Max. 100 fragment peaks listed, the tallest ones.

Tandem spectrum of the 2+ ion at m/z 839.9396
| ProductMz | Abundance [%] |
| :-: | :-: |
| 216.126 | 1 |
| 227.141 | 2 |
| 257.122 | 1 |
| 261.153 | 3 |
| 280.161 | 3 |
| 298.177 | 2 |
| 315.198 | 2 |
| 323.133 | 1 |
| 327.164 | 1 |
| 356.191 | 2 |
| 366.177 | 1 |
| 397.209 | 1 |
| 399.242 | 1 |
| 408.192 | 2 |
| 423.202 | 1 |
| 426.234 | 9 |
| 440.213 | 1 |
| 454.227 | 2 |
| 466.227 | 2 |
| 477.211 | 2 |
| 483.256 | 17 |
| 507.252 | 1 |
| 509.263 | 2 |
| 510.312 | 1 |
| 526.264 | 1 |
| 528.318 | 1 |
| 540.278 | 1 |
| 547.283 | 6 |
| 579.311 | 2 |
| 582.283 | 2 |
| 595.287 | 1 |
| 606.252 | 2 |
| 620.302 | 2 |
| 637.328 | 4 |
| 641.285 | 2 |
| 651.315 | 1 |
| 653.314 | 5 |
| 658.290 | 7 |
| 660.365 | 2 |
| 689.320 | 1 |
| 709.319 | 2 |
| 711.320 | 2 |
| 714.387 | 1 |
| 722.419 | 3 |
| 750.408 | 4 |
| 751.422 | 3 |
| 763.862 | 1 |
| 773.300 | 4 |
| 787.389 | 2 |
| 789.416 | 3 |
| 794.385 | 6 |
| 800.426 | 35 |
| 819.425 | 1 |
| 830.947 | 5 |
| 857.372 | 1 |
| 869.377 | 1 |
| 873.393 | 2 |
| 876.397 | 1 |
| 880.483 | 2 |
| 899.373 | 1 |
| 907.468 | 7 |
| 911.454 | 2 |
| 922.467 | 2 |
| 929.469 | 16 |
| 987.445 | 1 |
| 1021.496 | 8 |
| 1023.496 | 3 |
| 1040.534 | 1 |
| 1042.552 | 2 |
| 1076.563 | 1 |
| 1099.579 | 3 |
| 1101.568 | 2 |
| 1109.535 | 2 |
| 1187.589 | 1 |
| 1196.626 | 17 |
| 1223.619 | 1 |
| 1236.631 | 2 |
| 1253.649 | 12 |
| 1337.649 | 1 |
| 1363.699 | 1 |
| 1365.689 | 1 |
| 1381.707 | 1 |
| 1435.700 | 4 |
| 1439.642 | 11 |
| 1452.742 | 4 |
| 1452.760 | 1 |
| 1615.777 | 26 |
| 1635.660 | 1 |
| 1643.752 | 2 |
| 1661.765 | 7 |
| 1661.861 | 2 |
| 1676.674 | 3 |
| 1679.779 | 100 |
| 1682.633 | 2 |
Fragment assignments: y2+ +NK at 261.153, y8+ at 800.426, y9+ +E at 929.469, y10+ +L at 1042.552, y11+ +G at 1099.579, y12+ +P at 1196.626, y13+ +G at 1253.649, y14+ +Q at 1381.707, y15+ +A at 1452.742, b2+ +(+26)-VT at 227.141, b3+ +A at 298.177, b4+ +Q at 426.234, b5+ +G at 483.256, b7+ +PG at 637.328, b8+ +L at 750.408, y9-H2O+ at 911.454, y13-NH3+ at 1236.631, y14-H2O+ at 1363.699, b5-NH3+ at 466.227, b7-NH3+ at 620.302, a8+ at 722.419, int(GNIA) at 356.191, int(PGLE) at 397.209, int(PSGNIA) at 540.278
Potential peptides:
1. (+26)-VTAQGPGLEPSGNIANK (confidence 85%)
PTMs: an acetaldehyde adduct on the N-terminus; Theoretical neutral mass: 1677.8686 Da; Cleavages seen: 9 of 16; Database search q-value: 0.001; Protein: Filamin-A (FLNA, P21333); Residues: 384-400; Observed mass: 1677.865 Da

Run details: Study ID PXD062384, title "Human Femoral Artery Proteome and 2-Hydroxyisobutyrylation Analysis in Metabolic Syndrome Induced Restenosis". Material from Homo sapiens was analysed. The protease used was trypsin. Recorded on timsTOF Pro. Processing: isotope clusters collapsed and converted to charge 1; other peaks left as measured.